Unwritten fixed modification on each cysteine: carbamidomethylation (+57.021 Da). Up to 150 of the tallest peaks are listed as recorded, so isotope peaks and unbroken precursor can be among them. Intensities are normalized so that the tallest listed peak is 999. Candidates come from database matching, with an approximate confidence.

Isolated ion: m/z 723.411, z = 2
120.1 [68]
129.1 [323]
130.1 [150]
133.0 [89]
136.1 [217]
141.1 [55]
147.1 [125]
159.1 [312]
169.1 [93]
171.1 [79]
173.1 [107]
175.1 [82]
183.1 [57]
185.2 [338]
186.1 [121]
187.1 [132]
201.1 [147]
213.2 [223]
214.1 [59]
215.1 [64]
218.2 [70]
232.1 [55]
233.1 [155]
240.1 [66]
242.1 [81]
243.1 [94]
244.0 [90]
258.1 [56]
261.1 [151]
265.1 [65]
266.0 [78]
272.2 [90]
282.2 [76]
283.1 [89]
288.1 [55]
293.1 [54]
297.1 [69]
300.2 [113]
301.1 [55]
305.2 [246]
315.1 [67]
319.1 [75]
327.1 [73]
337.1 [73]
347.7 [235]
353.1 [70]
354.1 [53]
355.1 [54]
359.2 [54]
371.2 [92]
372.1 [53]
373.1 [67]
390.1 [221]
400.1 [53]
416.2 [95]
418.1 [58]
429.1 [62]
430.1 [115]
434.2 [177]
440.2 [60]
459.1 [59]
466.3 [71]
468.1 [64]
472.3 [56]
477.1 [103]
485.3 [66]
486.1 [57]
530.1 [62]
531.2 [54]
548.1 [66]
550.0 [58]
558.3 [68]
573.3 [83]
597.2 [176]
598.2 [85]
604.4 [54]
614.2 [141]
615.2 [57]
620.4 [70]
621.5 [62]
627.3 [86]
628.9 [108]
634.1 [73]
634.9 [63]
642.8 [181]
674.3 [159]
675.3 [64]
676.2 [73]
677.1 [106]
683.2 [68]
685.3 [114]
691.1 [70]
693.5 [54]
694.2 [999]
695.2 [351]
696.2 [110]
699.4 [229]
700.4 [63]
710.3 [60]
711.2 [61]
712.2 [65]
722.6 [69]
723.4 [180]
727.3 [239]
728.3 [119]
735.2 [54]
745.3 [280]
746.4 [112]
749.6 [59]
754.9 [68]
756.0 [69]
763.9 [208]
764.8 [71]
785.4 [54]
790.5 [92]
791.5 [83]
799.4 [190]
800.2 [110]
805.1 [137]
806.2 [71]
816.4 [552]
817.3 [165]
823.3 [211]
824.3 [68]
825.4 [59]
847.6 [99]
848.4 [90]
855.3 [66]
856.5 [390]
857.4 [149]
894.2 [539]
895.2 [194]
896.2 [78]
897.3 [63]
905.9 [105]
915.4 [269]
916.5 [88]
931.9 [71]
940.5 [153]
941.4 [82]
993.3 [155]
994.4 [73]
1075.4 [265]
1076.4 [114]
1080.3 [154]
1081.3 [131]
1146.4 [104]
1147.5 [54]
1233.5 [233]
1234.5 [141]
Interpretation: IVSACVAATTLALR
Confidence in the match: 99%
Also possible: nothing close
Elemental formula: C62H112N18O19S
Bonds covered: 12 of 13
Order taken from the database: I1-V2
Ions assigned:
  175.1 y(1)+
  185.2 a(2)+
  213.2 b(2)+
  272.2 a(3)+
  282.2 b(3)-H2O+
  288.1 y(2)+
  300.2 b(3)+
  353.1 b(4)-H2O+
  359.2 y(3)+
  371.2 b(4)+
  472.3 y(4)+
  531.2 b(5)+
  573.3 y(5)+
  674.3 y(6)+
  675.3 y(6)+ 13C
  683.2 b(7)-H2O+
  727.3 y(7)-H2O+
  745.3 y(7)+
  746.4 y(7)+ 13C
  799.4 y(8)-NH3+
  800.2 y(8)-NH3+ 13C
  816.4 y(8)+
  817.3 y(8)+ 13C
  855.3 b(9)-H2O+
  915.4 y(9)+
  916.5 y(9)+ 13C
  1075.4 y(10)+
  1076.4 y(10)+ 13C
  1146.4 y(11)+
  1147.5 y(11)+ 13C
  1233.5 y(12)+
  1234.5 y(12)+ 13C

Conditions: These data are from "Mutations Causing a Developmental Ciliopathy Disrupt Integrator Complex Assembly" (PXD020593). The study's record names Drosophila melanogaster and Homo sapiens. The sample: strain: S2. Protein digestion was performed with trypsin. Measured on Orbitrap Fusion. MS2 resolution: low (0.5 m/z tolerance).